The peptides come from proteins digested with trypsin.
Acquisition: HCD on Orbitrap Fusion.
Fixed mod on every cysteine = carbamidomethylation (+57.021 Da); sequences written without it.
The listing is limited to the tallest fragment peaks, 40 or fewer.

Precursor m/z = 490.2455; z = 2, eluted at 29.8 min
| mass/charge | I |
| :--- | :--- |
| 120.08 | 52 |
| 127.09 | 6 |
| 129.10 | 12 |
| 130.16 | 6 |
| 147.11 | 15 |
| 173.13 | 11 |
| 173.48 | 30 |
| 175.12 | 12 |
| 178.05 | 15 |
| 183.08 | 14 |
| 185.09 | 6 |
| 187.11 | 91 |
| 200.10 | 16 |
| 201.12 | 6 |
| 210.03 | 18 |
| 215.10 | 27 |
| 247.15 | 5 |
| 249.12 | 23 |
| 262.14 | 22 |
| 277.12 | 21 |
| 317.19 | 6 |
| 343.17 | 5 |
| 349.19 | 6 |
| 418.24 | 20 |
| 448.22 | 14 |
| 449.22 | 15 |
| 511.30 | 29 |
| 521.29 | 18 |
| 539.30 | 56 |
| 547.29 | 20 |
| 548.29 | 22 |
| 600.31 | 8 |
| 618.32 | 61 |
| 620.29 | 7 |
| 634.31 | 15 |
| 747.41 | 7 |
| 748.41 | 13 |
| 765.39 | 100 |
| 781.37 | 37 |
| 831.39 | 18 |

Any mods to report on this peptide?
Nope.

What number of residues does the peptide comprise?
9 residues.

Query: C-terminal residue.
The residue is arginine (R).

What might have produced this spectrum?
{"DVFEATAAR": "confident"}

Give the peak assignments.
120.08 immonium F; 175.12 y1; 187.11 a2; 215.10 b2; 249.12 int FE-28; 277.12 int FE; 317.19 y3; 418.24 y4; 600.31 y6-18; 618.32 y6; 765.39 y7

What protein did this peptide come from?
Glycosyl transferase, group 1/2 family protein (DVUA0071, Q72WL8), residues 320 to 328.

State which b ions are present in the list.
b2.

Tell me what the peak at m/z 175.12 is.
m/z 175.12 is identified as y1, representing the last residue (R), charge 1+.

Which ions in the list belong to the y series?
y1, y3, y4, y6 and y7.